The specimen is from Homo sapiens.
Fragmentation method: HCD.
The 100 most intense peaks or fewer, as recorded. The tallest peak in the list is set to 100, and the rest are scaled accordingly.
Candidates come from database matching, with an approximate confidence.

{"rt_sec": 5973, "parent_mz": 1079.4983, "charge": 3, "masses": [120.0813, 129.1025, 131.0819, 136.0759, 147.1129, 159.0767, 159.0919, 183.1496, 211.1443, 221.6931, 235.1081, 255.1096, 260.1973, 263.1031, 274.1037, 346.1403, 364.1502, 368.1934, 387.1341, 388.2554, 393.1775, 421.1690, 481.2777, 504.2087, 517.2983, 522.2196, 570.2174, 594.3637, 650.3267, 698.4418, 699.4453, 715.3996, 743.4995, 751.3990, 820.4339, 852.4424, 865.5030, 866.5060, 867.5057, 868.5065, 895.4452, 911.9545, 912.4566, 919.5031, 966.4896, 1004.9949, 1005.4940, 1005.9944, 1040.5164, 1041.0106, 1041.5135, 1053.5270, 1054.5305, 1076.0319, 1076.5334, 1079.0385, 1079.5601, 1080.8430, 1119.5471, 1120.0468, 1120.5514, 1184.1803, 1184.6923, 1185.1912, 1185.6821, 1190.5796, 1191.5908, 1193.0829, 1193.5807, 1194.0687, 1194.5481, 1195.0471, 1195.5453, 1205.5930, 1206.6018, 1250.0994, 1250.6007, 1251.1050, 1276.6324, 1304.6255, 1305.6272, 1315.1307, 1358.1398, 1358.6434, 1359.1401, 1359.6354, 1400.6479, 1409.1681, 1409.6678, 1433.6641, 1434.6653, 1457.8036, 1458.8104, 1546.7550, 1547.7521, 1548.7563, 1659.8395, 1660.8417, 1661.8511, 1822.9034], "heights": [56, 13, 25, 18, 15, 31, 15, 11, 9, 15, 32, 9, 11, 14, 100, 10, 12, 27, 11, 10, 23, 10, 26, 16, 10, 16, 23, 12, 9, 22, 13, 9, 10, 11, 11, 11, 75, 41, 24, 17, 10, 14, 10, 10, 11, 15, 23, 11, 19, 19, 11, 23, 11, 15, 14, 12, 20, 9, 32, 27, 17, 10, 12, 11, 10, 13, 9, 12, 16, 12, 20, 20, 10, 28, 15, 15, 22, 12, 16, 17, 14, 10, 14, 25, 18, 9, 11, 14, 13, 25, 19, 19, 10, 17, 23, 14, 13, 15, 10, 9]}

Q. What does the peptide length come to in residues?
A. Number of residues: 28.

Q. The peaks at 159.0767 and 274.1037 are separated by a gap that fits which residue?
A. The gap is 115.0270, which matches aspartate (D), residue mass 115.0269.

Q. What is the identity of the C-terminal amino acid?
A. K, lysine.

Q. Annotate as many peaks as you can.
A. 274.1037: b3+ | 120.0813: immonium F | 1119.5471: y19++ | 235.1081: int(FS) | 159.0767: b2+ | 1120.0468: y19++ isotope | 1358.6434: y23++ isotope | 131.0819: a2+ | 1433.6641: y12+ | 1547.7521: y13+ isotope | 1005.4940: y16++ isotope | 1053.5270: y9+ | 393.1775: a4+ | 1250.6007: y21++ isotope | 1040.5164: y17++ | 1434.6653: y12+ isotope | 1041.0106: y17++ isotope | 1359.1401: y23++ 2nd isotope | 136.0759: immonium Y | 1120.5514: y19++ 2nd isotope | 1304.6255: y11+ | 1546.7550: y13+ | 1193.5807: y20++ isotope | 522.2196: b5+ | 504.2087: b5-H2O+ | 159.0919: immonium W | 1004.9949: y16++ | 1076.0319: y18++ | 1660.8417: y14+ isotope | 147.1129: y1+ | 1250.0994: y21++ | 1076.5334: y18++ isotope | 1548.7563: y13+ 2nd isotope | 1305.6272: y11+ isotope | 911.9545: y15++ | 263.1031: int(DF) | 1358.1398: y23++ | 129.1025: y1-H2O+ | 1659.8395: y14+ | 1190.5796: y10+ | 1251.1050: y21++ 2nd isotope | 1193.0829: y20++ | 364.1502: int(DFT) | 1005.9944: y16++ 2nd isotope | 1041.5135: y17++ 2nd isotope | 1054.5305: y9+ isotope | 966.4896: y8+ | 260.1973: y2+ | 751.3990: y6+ | 852.4424: y7+ | 517.2983: y4+ | 388.2554: y3+ | 346.1403: int(DFT-H2O) | 1661.8511: y14+ 2nd isotope | 421.1690: b4+ | 912.4566: y15++ isotope | 1822.9034: y15+ | 1191.5908: y10+ isotope | 1359.6354: y23++ 3rd isotope

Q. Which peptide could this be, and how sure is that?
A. SADFTSENFSAAWYLIENHSNTSFEQLK, 99%

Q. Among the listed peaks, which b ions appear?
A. b2, b3, b4 and b5.